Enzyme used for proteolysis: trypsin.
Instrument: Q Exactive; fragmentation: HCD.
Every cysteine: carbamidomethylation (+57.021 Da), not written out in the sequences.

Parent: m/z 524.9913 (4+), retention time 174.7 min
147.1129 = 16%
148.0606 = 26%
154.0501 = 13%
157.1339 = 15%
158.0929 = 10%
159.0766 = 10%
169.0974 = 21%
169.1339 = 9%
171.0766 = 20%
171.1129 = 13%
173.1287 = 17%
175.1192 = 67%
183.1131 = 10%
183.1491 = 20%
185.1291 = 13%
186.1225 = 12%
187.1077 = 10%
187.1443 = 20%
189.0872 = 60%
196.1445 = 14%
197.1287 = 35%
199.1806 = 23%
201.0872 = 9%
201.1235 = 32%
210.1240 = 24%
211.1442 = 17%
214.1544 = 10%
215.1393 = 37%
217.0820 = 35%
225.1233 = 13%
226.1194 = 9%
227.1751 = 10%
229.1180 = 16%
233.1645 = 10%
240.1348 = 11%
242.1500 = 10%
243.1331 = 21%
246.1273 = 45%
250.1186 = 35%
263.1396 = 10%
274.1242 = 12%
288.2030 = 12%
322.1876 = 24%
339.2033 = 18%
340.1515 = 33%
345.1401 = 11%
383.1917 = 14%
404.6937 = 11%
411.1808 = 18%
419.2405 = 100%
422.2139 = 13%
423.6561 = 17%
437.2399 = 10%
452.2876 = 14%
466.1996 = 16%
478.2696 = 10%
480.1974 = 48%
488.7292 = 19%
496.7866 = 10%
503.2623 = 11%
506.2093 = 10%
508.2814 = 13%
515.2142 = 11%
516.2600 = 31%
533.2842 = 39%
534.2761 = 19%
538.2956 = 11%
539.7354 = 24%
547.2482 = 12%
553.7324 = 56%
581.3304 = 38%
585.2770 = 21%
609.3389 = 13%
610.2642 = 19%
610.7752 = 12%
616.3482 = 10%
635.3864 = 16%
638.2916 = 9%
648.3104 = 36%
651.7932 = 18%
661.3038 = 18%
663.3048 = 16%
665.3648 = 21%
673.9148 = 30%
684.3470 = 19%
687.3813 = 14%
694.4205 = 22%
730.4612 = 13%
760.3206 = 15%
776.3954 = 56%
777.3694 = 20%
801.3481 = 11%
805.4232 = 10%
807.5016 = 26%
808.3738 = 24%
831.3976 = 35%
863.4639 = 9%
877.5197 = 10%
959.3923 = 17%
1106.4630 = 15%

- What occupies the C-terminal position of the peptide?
  That is arginine (R).

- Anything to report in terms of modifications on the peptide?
  None to report.

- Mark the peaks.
  175.1192 y1 +R, 322.1876 y2 +F, 419.2405 y3 +P, 210.1240 y3^2, 533.2842 y4 +N, 648.3104 y5 +D, 423.6561 b6^2, 959.3923 b7 +L, 480.1974 b7^2, 1106.4630 b8 +F, 553.7324 b8^2, 158.0929 y1-NH3, 516.2600 y4-NH3, 760.3206 y6-NH3, 240.1348 b2-H2O, 651.7932 b10-H2O^2

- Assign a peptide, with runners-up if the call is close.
  KECHCMLFLTEDNPFR
Chance of being right: 99%

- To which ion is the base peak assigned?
  m/z 419.2405 corresponds to y3, i.e. the last 3 residues (PFR), charge 1+.